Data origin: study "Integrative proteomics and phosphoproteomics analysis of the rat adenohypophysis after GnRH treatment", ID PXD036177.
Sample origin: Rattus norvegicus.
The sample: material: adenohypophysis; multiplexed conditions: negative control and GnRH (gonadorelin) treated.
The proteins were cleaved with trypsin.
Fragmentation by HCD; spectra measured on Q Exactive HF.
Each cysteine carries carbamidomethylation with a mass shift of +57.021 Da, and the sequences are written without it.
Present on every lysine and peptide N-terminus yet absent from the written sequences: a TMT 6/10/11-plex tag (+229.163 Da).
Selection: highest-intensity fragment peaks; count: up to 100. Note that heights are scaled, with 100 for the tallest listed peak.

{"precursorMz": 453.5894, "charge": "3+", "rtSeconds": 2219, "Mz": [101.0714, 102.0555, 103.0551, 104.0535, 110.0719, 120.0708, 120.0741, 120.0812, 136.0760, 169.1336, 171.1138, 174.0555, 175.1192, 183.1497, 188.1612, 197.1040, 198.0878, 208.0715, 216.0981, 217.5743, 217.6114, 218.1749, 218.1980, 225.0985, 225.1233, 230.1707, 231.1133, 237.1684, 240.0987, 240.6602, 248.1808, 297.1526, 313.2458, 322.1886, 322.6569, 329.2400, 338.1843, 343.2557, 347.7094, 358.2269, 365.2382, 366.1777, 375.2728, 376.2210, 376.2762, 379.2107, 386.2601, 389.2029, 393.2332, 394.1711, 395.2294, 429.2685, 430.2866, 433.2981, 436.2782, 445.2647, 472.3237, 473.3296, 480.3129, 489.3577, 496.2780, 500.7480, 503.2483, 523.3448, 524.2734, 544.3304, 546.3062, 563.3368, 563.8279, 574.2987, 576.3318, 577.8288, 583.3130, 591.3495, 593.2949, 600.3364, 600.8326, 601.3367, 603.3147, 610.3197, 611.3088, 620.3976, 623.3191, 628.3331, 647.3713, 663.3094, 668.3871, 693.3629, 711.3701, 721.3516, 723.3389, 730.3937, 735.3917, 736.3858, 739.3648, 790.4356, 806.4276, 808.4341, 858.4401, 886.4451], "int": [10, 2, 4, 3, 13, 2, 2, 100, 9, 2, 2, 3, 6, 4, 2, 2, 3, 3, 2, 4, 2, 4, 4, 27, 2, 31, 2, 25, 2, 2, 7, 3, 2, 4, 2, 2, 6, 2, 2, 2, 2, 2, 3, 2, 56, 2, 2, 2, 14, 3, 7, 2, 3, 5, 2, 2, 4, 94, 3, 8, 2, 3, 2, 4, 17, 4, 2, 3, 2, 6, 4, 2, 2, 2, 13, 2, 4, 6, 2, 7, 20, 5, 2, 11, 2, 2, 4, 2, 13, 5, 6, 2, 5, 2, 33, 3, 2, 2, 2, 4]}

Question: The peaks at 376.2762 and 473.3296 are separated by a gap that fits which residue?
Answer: For a gap of 97.0534, the match is proline (P), with residue mass 97.0528.

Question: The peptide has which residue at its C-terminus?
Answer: K, lysine.

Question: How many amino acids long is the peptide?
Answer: The peptide is 7 residues long.

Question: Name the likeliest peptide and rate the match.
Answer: YMSQFPK (confident, 98%)

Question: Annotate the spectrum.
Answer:
| m/z | ion |
|---|---|
| 120.0812 | immonium F |
| 473.3296 | y2 |
| 376.2762 | y1 |
| 739.3648 | b4 |
| 230.1707 | intact tag |
| 237.1684 | y2 2+ |
| 611.3088 | b3 |
| 524.2734 | b2 |
| 393.2332 | b1 |
| 593.2949 | b3-H2O |
| 711.3701 | a4 |
| 101.0714 | immonium Q |
| 136.0760 | immonium Y |
| 620.3976 | y3 |
| 721.3516 | b4-H2O |
| 104.0535 | immonium M |
| 198.0878 | internal SQ-H2O |
| 216.0981 | internal SQ |
| 583.3130 | a3 |
| 496.2780 | a2 |
| 365.2382 | a1 |

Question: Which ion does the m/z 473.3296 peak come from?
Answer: What appears at m/z 473.3296 is y2, namely the last 2 residues (PK), charge 1+.

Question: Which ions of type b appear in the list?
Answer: b1, b2, b3 and b4.

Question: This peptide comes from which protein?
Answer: Polypeptide N-acetylgalactosaminyltransferase 5 (Galnt5, O88422), residues 540 to 546.